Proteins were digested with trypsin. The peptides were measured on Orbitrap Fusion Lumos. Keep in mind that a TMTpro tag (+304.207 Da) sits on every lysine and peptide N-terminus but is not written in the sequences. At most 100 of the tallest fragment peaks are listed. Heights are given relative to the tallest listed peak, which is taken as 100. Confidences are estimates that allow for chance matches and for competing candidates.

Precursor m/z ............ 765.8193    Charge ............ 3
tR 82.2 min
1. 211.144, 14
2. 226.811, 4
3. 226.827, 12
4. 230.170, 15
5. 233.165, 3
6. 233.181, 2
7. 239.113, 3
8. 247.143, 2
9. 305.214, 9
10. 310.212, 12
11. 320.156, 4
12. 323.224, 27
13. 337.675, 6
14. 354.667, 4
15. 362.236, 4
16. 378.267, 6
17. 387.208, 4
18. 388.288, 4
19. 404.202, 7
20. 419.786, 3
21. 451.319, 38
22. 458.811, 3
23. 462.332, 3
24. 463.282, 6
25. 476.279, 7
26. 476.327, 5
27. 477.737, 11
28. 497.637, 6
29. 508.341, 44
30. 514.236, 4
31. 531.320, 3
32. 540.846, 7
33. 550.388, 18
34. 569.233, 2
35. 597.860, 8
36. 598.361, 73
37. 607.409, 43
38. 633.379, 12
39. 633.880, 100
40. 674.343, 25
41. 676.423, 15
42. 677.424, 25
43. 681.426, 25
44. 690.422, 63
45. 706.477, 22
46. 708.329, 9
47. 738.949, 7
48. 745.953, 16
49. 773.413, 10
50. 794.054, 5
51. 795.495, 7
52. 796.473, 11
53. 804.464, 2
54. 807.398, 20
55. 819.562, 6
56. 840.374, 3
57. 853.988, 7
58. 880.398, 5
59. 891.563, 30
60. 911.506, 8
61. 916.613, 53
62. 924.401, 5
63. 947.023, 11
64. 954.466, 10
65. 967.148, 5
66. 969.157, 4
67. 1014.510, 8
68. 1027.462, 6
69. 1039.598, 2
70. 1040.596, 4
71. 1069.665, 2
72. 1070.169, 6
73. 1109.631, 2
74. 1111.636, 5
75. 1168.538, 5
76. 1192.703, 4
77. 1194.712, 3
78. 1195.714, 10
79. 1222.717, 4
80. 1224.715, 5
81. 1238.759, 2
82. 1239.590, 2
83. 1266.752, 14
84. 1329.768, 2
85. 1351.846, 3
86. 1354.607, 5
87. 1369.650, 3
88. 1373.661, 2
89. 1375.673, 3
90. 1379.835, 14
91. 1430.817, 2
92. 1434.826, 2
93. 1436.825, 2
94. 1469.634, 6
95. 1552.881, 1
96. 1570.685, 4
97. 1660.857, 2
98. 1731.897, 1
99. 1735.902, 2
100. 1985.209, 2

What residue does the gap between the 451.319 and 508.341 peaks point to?
Gap: 57.022 | Match: glycine (G) | Residue mass: 57.021

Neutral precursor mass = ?
In daltons, 2294.436, from (m/z − 1.00728) × 3.

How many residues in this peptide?
13 amino acid residues.

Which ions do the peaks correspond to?
m/z 451.319: y(1) +K
m/z 508.341: y(2) +G
m/z 607.409: y(3) +V
m/z 706.477: y(4) +V
m/z 819.562: y(5) +L
m/z 916.613: y(6) +P
m/z 458.811: y(6)++
m/z 419.786: b(2)++ +KT
m/z 476.327: b(3)++ +L
m/z 540.846: b(4)++ +E
m/z 1195.714: b(5) +D
m/z 598.361: b(5)++
m/z 1266.752: b(6) +A
m/z 633.880: b(6)++
m/z 1379.835: b(7) +I
m/z 690.422: b(7)++
m/z 738.949: b(8)++ +P
m/z 795.495: b(9)++ +L
m/z 1238.759: a(6)
m/z 1351.846: a(7)
m/z 211.144: internal IP
m/z 310.212: internal PLV
m/z 305.214: cleaved tag

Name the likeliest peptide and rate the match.
KTLEDAIPLVVGK (prob. 99%)

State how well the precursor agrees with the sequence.
The mass error is -1.5 ppm, as the calculated m/z is 765.8204.

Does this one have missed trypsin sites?
1 found, after K1.